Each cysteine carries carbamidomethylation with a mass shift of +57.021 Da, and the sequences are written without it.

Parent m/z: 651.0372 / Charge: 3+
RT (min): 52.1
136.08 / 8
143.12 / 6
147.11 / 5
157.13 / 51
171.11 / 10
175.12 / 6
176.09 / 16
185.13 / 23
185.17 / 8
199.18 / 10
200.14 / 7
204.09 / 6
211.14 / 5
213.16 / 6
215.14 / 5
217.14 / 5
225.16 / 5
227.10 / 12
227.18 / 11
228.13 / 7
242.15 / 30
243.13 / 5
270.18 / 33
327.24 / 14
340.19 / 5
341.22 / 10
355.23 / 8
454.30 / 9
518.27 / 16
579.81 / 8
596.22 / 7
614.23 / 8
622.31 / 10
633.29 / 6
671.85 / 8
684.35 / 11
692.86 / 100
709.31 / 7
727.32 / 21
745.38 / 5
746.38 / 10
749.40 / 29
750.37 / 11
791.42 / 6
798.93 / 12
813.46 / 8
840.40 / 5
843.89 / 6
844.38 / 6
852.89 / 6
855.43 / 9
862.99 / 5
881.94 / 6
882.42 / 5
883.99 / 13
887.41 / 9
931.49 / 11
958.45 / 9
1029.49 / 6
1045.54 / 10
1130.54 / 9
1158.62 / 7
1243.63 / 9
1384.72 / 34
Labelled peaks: 175.12 = y1 +R, 518.27 = y5, 746.38 = y7 +LD, 931.49 = y9 +GK, 1045.54 = y10 +N, 1158.62 = y11 +L, 579.81 = y11++, 1384.72 = y13 +PE, 692.86 = y13++, 749.40 = y14++ +I, 798.93 = y15++ +V, 883.99 = y17++ +GL, 185.13 = b2 +AI, 242.15 = b3 +G, 355.23 = b4 +L, 454.30 = b5 +V, 684.35 = y13-NH3++, 157.13 = a2, 327.24 = a4, 143.12 = int. IG-CO, 171.11 = int. IG, 185.17 = int. LV-CO, 200.14 = int. LN-CO, 211.14 = int. IP, 213.16 = int. LV, 215.14 = int. EL-CO, 227.10 = int. PE, 228.13 = int. LN, 243.13 = int. EL, 270.18 = int. GLV, 340.19 = int. IPE
Sequence: AIGLVIPELNGKLDGSAQR
Assignment confidence: very high
Mods: none | Elemental formula: C85H147N25O27 | Calculated monoisotopic mass: 1950.0898 Da | Precursor error: -0.0 ppm | Matched intensity: 66% | Cleavages seen: 11 of 18 | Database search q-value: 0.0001 | Residues the ladder does not order: A1-I2, P7-E8, G11-K12, L13-D14, G15-Q18

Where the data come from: The proteins had been digested by trypsin.